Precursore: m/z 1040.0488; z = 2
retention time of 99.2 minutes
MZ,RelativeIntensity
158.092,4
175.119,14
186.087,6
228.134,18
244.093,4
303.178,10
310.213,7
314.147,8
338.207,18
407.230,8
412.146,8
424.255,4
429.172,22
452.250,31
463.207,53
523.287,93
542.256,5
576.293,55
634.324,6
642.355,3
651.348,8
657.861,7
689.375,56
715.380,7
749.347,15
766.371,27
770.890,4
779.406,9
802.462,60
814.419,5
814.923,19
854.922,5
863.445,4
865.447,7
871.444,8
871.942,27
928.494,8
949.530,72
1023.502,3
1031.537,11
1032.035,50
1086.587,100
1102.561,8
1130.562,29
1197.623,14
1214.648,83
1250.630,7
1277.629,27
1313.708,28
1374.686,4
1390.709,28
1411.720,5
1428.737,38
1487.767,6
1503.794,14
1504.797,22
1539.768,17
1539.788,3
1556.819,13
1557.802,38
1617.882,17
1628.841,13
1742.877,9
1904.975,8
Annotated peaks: {"y1+ +R": 175.119, "y2+ +Q": 303.178, "y3+ +C[+57.0215]": 463.207, "y4+ +L": 576.293, "y5+ +L": 689.375, "y6+ +L": 802.462, "y7+ +F": 949.530, "y8+ +H": 1086.587, "y9+ +Q": 1214.648, "y10+ +V": 1313.708, "y11+ +D": 1428.737, "y13++ +AQ": 814.419, "y14++ +N": 871.444, "b3+ +[-17.0265]-QLI": 338.207, "b4+ +N": 452.250, "b5+ +A": 523.287, "b6+ +Q": 651.348, "b7+ +D": 766.371, "b8+ +V": 865.447, "b10+ +QH": 1130.562, "b11+ +F": 1277.629, "b12+ +L": 1390.709, "b13+ +L": 1503.794, "b16+ +LC[+57.0215]Q": 1904.975, "y1-NH3+": 158.092, "y9-NH3+": 1197.623, "y11-NH3+": 1411.720, "y12-NH3+": 1539.768, "b6-NH3+": 634.324, "b7-NH3+": 749.347, "a3+": 310.213, "a4+": 424.255, "a10+": 1102.561, "precursor-NH3++": 1031.537, "int(NA)": 186.087, "int(IN)": 228.134, "int(QD)": 244.093, "int(NAQ)": 314.147, "int(NAQD)": 429.172, "b13+ iso1": 1504.797}
Candidates:
  [-17.0265]-QLINAQDVQHFLLLC[+57.0215]QR: 0.99
PTMs: cyclisation to pyroglutamate on the N-terminus and carbamidomethylation on C15
Theoretical neutral mass: 2078.0731 Da
Precursor error: +4.8 ppm
Organism: Sordaria macrospora
Order not shown by the fragments: Q1-I3

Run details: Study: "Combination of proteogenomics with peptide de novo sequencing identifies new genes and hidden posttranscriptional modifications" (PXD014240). Derived from Sordaria macrospora. Conditions of this sample: strain: R19027 (wild type); genotype: wild type; genome: PRJNA391581; material: mycelium; time: 7 days; medium: BMM liquid medium; method: trypsin digestion, pH 8. The peptides result from digestion with trypsin.